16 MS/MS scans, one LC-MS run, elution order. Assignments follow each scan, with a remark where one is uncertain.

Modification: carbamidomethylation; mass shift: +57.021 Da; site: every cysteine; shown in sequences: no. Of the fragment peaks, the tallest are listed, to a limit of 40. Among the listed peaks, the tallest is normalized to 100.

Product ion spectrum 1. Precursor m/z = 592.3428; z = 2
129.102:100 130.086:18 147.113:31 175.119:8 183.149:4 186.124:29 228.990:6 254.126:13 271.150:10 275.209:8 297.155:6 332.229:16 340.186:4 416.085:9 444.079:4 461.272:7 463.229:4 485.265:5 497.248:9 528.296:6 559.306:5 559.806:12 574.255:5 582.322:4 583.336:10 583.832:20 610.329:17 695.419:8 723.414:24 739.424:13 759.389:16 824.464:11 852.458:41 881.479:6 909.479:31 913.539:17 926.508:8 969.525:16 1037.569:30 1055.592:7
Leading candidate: NRPELLEGKK [99%]
Explained intensity: 78%
Order taken from the database: N1-R2, P3-E4
Annotated peaks: 147.113: y1 +K, 275.209: y2 +K, 332.229: y3 +G, 461.272: y4 +E, 913.539: y8, 271.150: b2 +NR, 497.248: b4 +PE, 610.329: b5 +L, 723.414: b6 +L, 852.458: b7 +E, 909.479: b8 +G, 1037.569: b9 +K, 129.102: y1-18, 130.086: y1-17, 254.126: b2-17, 297.155: b5-17^2+, 695.419: a6, 824.464: a7, 881.479: a8, 583.336: parent-18^2+, 583.832: parent-17^2+, 186.124: int. GK, 340.186: int. PEL

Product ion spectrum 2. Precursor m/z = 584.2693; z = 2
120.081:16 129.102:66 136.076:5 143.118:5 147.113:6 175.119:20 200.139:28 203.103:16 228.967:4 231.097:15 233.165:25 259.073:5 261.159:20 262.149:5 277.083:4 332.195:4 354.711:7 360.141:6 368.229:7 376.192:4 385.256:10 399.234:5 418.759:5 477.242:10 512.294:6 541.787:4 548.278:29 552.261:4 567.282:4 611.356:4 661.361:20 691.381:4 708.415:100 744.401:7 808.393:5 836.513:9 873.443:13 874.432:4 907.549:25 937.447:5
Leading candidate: TEEM(+15.99)IATNSR [99%]
Explained intensity: 29%
Order taken from the database: T1-E2
Annotated peaks: 175.119: y1 +R, 262.149: y2 +S, 376.192: y3 +N, 477.242: y4 +T, 548.278: y5 +A, 661.361: y6 +I, 808.393: y7 +M(+15.99), 937.447: y8 +E, 231.097: b2 +TE, 360.141: b3 +E, 744.401: y7-64, 873.443: y8-64, 203.103: a2

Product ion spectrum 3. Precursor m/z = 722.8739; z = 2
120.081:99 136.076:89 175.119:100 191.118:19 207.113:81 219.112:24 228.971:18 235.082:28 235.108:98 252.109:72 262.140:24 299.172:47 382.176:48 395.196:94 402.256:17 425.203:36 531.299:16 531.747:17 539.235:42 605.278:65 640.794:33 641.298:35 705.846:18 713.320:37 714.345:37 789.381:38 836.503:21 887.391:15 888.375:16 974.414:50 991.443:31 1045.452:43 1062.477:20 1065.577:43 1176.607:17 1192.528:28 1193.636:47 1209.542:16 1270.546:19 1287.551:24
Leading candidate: NHQNDLAILNHR [90%]
Explained intensity: 20%
Order taken from the database: N1-H2, N4-D5, L6-H11
Annotated peaks: 175.119: y1 +R, 836.503: y7, 1065.577: y9 +ND, 1193.636: y10 +Q, 252.109: b2 +NH, 1176.607: y10-17, 235.082: b2-17

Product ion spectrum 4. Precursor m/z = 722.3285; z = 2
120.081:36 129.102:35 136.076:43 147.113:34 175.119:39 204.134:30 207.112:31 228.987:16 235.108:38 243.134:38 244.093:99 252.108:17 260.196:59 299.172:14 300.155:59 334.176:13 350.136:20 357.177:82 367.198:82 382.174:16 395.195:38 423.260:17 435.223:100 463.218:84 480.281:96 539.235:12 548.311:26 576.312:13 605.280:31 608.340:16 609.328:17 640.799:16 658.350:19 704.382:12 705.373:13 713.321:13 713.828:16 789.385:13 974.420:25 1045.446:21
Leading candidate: YAFASDEEEARR [90%]
Explained intensity: 27%
Order taken from the database: A4-D6, E7-R11
Annotated peaks: 175.119: y1 +R, 789.385: y6, 395.195: y6^2+, 605.280: y10^2+, 640.799: y11^2+ +A, 235.108: b2 +YA, 382.174: b3 +F, 974.420: y8-17, 1045.446: y9-17, 207.112: a2, 713.321: parent-18^2+, 120.081: imm. F, 136.076: imm. Y, 713.828: parent-18^2+ isotope

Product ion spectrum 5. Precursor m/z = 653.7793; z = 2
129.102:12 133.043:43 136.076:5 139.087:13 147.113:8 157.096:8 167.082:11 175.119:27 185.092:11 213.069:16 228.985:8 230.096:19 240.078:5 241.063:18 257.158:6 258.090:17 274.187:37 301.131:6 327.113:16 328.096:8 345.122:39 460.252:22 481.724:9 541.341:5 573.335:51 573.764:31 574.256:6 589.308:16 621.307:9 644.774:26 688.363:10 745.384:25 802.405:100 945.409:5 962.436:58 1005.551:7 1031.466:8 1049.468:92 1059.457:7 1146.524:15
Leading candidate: CPSCGGDLGEVR [99%]
Explained intensity: 83%
Order taken from the database: G9-E10
Annotated peaks: 175.119: y1 +R, 274.187: y2 +V, 460.252: y4 +GE, 573.335: y5 +L, 688.363: y6 +D, 745.384: y7 +G, 802.405: y8 +G, 962.436: y9 +C, 481.724: y9^2+, 1049.468: y10 +S, 1146.524: y11 +P, 573.764: y11^2+, 258.090: b2 +CP, 345.122: b3 +S, 257.158: y2-17, 945.409: y9-17, 1031.466: y10-18, 240.078: b2-18, 327.113: b3-18, 133.043: a1, 230.096: a2, 644.774: parent-18^2+, 157.096: int. PS-28, 167.082: int. PS-18, 185.092: int. PS

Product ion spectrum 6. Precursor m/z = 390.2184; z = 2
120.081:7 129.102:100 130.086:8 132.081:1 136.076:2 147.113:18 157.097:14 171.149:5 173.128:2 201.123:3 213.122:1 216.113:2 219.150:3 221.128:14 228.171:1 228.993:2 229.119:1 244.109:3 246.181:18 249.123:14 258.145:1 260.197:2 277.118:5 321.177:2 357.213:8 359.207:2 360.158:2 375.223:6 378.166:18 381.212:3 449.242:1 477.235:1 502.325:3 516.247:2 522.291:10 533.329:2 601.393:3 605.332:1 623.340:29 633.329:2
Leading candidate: GVTFEVK [98%]
Explained intensity: 89%
Order taken from the database: G1-V2
Annotated peaks: 147.113: y1 +K, 246.181: y2 +V, 375.223: y3 +E, 522.291: y4 +F, 623.340: y5 +T, 157.097: b2 +GV, 258.145: b3 +T, 633.329: b6 +FEV, 130.086: y1-17, 228.171: y2-18, 357.213: y3-18, 605.332: y5-18, 516.247: b5-18, 129.102: a2, 381.212: parent-18^2+, 173.128: int. VT-28, 201.123: int. VT, 221.128: int. TF-28, 229.119: int. EV, 249.123: int. TF, 277.118: int. FE, 360.158: int. TFE-18, 378.166: int. TFE, 477.235: int. VTFE, 120.081: imm. F

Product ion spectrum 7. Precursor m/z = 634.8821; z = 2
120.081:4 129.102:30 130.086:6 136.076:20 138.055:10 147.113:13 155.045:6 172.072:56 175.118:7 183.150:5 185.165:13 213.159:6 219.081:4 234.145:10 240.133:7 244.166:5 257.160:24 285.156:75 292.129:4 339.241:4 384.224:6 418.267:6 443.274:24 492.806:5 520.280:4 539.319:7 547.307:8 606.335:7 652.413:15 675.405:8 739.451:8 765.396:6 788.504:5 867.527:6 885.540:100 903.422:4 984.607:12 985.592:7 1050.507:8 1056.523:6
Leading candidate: GNIVPLKEALSK [99%]
Explained intensity: 76%
Order taken from the database: G1-N2, P5-L6, A9-L10
Annotated peaks: 147.113: y1 +K, 234.145: y2 +S, 418.267: y4 +AL, 547.307: y5 +E, 675.405: y6 +K, 885.540: y8 +PL, 443.274: y8^2+, 984.607: y9 +V, 492.806: y9^2+, 172.072: b2 +GN, 285.156: b3 +I, 384.224: b4 +V, 129.102: y1-18, 130.086: y1-17, 867.527: y8-18, 155.045: b2-17, 257.160: a3, 185.165: int. IV-28, 213.159: int. IV, 339.241: int. PLK, 539.319: int. PLKEA

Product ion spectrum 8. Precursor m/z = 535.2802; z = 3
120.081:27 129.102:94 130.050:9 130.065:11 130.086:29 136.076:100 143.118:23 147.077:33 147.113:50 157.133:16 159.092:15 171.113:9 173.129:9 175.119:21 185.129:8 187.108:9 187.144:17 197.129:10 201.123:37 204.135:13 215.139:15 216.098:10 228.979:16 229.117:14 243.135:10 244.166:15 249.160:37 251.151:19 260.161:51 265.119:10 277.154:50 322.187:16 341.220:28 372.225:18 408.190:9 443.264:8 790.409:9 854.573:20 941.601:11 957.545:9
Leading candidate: DLTIATAQTDVKGDR [50%]; or DLTLATAQTDVKGDR [10%]
Annotated peaks for the leading candidate: 175.119: y1 +R, 790.409: y7, 229.117: b2 +DL, 201.123: a2

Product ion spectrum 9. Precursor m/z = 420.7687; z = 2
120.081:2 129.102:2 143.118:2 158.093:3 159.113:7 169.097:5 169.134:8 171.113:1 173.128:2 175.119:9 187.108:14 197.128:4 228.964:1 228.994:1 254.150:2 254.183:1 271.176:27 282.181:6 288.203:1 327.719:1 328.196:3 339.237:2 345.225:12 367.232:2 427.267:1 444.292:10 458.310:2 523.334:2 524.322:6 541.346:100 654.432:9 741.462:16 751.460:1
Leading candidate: VSIPVGLR [99%]
Explained intensity: 94%
Order taken from the database: none
Annotated peaks: 175.119: y1 +R, 288.203: y2 +L, 345.225: y3 +G, 444.292: y4 +V, 541.346: y5 +P, 271.176: y5^2+, 654.432: y6 +I, 327.719: y6^2+, 741.462: y7 +S, 187.108: b2 +VS, 158.093: y1-17, 328.196: y3-17, 427.267: y4-17, 524.322: y5-17, 169.097: b2-18, 282.181: b3-18, 159.113: a2, 143.118: int. GL-28, 169.134: int. PV-28, 171.113: int. GL, 197.128: int. PV, 254.150: int. PVG, 367.232: int. IPVG

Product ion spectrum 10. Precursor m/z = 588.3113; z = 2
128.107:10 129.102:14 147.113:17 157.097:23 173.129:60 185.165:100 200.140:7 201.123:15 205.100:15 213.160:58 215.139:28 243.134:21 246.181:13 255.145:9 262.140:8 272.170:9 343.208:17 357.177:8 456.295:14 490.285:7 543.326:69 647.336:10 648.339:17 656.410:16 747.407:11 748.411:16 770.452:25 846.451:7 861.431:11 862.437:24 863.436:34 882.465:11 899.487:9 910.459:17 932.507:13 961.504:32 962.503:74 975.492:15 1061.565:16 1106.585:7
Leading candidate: SIENEIETLK [90%]
Explained intensity: 15%
Order taken from the database: S1-I2, N4-I6, E7-L9
Annotated peaks: 147.113: y1 +K, 490.285: y4 +ETL, 846.451: y7 +NEI, 975.492: y8 +E, 201.123: b2 +SI, 129.102: y1-18, 173.129: a2

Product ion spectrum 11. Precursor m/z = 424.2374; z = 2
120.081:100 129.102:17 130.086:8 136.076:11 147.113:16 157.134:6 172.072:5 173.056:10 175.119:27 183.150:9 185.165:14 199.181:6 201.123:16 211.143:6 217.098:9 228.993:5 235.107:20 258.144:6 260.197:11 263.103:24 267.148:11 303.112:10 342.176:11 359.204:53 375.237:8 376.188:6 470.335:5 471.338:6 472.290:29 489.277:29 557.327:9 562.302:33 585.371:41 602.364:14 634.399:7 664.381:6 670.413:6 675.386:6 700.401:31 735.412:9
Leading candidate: EVSLFPR [35%]
Annotated peaks: 175.119: y1 +R, 700.401: y6-18, 201.123: a2, 120.081: imm. F

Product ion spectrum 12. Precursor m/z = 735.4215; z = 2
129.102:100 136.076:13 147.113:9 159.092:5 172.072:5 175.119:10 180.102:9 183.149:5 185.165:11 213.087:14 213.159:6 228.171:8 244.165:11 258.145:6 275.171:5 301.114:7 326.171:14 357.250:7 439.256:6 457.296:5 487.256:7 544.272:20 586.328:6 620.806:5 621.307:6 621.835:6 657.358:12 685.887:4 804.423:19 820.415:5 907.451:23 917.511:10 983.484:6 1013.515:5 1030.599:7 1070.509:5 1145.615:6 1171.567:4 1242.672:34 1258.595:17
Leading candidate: VKPDIIFLGPDQK [99%]
Explained intensity: 60%
Order taken from the database: P10-D11
Annotated peaks: 147.113: y1 +K, 275.171: y2 +Q, 487.256: y4 +PD, 544.272: y5 +G, 657.358: y6 +L, 804.423: y7 +F, 917.511: y8 +I, 1030.599: y9 +I, 1145.615: y10 +D, 1242.672: y11 +P, 621.835: y11^2+, 685.887: y12^2+ +K, 228.171: b2 +VK, 129.102: y1-18, 258.145: y2-17, 326.171: int. PDI, 439.256: int. PDII, 586.328: int. PDIIF

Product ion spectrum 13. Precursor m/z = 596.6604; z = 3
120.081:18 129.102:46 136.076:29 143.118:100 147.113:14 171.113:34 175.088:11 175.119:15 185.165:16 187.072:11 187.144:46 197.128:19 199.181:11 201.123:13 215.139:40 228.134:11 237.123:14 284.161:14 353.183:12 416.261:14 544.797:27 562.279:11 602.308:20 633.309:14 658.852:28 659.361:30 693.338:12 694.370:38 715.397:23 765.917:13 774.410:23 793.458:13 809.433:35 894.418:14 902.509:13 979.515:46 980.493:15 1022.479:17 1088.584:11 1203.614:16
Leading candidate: GLSTLIDWKDKDAIGR [99%]
Explained intensity: 55%
Order taken from the database: G1-L2, D10-D12, A13-G15
Annotated peaks: 175.119: y1 +R, 416.261: y4 +AIG, 774.410: y7 +DKD, 902.509: y8 +K, 1088.584: y9 +W, 544.797: y9^2+, 1203.614: y10 +D, 602.308: y10^2+, 658.852: y11^2+ +I, 715.397: y12^2+ +L, 765.917: y13^2+ +T, 809.433: y14^2+ +S, 171.113: b2 +GL, 143.118: a2, 187.072: int. DA, 187.144: int. TL-28, 197.128: int. TL-18, 201.123: int. LS, 215.139: int. TL

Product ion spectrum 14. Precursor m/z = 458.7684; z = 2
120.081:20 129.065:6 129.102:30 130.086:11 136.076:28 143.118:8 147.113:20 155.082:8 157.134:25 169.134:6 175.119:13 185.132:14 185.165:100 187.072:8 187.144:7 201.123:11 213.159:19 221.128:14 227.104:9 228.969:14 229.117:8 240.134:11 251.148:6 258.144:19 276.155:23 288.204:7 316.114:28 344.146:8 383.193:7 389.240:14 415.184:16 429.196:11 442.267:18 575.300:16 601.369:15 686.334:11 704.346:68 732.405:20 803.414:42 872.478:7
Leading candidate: ALMALEIR [90%]
Explained intensity: 13%
Order taken from the database: A1-L2, A4-E6
Annotated peaks: 175.119: y1 +R, 288.204: y2 +I, 601.369: y5 +ALE, 732.405: y6 +M, 185.132: b2 +AL, 157.134: a2

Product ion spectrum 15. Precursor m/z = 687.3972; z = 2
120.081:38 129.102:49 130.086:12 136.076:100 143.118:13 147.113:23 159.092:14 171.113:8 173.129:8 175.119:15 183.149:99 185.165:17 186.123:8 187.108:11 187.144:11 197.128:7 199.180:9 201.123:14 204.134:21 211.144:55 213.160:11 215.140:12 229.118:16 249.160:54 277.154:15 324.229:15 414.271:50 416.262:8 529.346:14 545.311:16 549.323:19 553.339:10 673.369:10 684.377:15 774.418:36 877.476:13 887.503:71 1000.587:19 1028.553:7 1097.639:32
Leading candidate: IYPILTQMPIGK [99%]
Explained intensity: 81%
Order taken from the database: I1-Y2, P9-I10
Annotated peaks: 147.113: y1 +K, 204.134: y2 +G, 414.271: y4 +PI, 545.311: y5 +M, 673.369: y6 +Q, 774.418: y7 +T, 887.503: y8 +L, 1000.587: y9 +I, 1097.639: y10 +P, 549.323: y10^2+, 277.154: b2 +IY, 129.102: y1-18, 130.086: y1-17, 186.123: y2-18, 187.108: y2-17, 249.160: a2, 143.118: int. IG-28, 171.113: int. IG, 183.149: int. PI-28, 187.144: int. LT-28, 197.128: int. LT-18, 211.144: int. PI, 215.140: int. LT, 324.229: int. PIL, 553.339: int. PILTQ, 684.377: int. PILTQM, 136.076: imm. Y

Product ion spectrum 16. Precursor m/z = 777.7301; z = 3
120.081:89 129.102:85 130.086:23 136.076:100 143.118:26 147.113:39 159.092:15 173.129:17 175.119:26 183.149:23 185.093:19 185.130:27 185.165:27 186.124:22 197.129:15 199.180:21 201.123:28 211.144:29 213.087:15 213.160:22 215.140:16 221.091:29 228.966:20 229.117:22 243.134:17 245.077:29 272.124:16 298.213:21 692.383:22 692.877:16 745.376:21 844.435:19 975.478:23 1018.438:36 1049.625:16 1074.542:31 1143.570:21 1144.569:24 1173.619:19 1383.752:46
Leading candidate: YGIEDEQLPLVVMVHLCSTK [90%]
Explained intensity: 42%
Order taken from the database: Y1-G2, I3-L8, P9-L10, H15-T19
Annotated peaks: 147.113: y1 +K, 745.376: y6, 844.435: y7 +V, 975.478: y8 +M, 1074.542: y9 +V, 1173.619: y10 +V, 1383.752: y12 +PL, 692.383: y12^2+, 221.091: b2 +YG, 129.102: y1-18, 130.086: y1-17, 159.092: y3-18^2+, 136.076: imm. Y

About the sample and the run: Sample conditions: organism: Metallosphaera javensis and Candidatus Micrarchaeota ARM-1; material: whole cells; treatment: co-culture with symbiont ARM-1. Peptides were produced with trypsin as the protease. Which instrument and fragmentation? Orbitrap Exploris 480 and HCD.